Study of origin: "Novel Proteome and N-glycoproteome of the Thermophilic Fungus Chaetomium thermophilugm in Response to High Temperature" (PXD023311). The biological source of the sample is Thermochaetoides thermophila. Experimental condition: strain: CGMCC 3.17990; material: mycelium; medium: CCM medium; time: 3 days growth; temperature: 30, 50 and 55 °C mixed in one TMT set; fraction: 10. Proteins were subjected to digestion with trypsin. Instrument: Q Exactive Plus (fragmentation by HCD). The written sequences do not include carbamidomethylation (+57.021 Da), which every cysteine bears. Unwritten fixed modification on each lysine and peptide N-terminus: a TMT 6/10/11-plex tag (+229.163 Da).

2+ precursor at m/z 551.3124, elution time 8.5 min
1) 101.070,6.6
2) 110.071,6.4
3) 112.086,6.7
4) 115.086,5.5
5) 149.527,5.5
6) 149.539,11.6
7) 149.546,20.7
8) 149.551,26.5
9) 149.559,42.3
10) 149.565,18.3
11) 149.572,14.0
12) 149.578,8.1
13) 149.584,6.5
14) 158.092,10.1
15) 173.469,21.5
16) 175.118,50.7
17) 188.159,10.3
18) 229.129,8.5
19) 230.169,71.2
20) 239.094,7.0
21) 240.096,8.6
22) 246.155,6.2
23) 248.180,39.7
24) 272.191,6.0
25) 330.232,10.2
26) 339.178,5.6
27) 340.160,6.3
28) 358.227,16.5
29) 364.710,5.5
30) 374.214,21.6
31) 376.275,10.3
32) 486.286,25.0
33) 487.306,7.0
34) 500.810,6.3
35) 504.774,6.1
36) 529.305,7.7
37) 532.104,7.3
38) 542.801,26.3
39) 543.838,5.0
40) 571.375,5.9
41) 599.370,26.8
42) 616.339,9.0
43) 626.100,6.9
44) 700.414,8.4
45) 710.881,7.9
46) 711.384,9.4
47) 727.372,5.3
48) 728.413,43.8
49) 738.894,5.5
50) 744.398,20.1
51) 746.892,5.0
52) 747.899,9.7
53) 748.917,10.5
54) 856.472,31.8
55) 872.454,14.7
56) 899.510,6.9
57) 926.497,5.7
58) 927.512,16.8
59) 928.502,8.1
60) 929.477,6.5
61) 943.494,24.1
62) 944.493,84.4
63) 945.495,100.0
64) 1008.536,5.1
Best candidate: QQLEQAR
Est. probability: 0.99
Competing matches: none close
Molecular formula: C43[13C]4H81N14[15N]O15 | Monoisotopic mass: 1100.6141 Da | Share of listed intensity explained: 42% | Cleavages seen: 6 of 6 | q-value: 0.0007 | Taxon: Chaetomium thermophilum
Labelled peaks: imm Q at 101.070 | imm R-NH3 at 112.086 | y1-NH3 at 158.092 | y1 at 175.118 | y2-NH3 at 229.129 | whole tag at 230.169 | y2 at 246.155 | a1 at 330.232 | b1 at 358.227 | y3 at 374.214 | b2 at 486.286 | p-NH3++ at 542.801 | a3 at 571.375 | b3 at 599.370 | y5 at 616.339 | a4 at 700.414 | b4-NH3 at 711.384 | y6-NH3 at 727.372 | b4 at 728.413 | y6 at 744.398 | b5 at 856.472 | a6 at 899.510 | b6 at 927.512